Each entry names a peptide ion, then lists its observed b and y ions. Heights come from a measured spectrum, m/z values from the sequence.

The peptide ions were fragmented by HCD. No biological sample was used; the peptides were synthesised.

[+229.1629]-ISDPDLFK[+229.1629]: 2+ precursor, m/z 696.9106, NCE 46
* MZ=343.254|INT=410 b(1)+
* MZ=376.276|INT=480 y(1)+
* MZ=430.286|INT=240 b(2)+
* MZ=523.344|INT=280 y(2)+
* MZ=545.313|INT=999 b(3)+
* MZ=636.428|INT=310 y(3)+
* MZ=642.366|INT=10 b(4)+
* MZ=751.455|INT=50 y(4)+
* MZ=757.393|INT=370 b(5)+
* MZ=848.508|INT=270 y(5)+
* MZ=870.477|INT=30 b(6)+
* MZ=1050.567|INT=10 y(7)+

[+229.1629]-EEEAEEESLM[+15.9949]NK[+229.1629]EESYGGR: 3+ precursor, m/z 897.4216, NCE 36
* MZ=175.119|INT=500 y(1)+
* MZ=289.162|INT=250 y(3)+
* MZ=359.213|INT=624 b(1)+
* MZ=452.225|INT=250 y(4)+
* MZ=488.255|INT=500 b(2)+
* MZ=539.257|INT=749 y(5)+
* MZ=577.804|INT=125 y(8)++
* MZ=617.298|INT=749 b(3)+
* MZ=634.825|INT=375 y(9)++
* MZ=668.300|INT=500 y(6)+
* MZ=688.335|INT=624 b(4)+
* MZ=797.342|INT=250 y(7)+
* MZ=817.378|INT=999 b(5)+
* MZ=946.420|INT=749 b(6)+
* MZ=1075.463|INT=749 b(7)+
* MZ=1162.495|INT=500 b(8)+
* MZ=1258.573|INT=250 b(18)++
* MZ=1268.643|INT=749 y(9)+
* MZ=1275.579|INT=250 b(9)+

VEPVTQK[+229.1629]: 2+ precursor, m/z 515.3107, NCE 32
* MZ=229.118|INT=120 b(2)+
* MZ=326.171|INT=40 b(3)+
* MZ=352.729|INT=20 y(4)++
* MZ=376.276|INT=190 y(1)+
* MZ=401.255|INT=999 y(5)++
* MZ=504.334|INT=170 y(2)+
* MZ=605.382|INT=709 y(3)+
* MZ=704.450|INT=80 y(4)+
* MZ=801.503|INT=190 y(5)+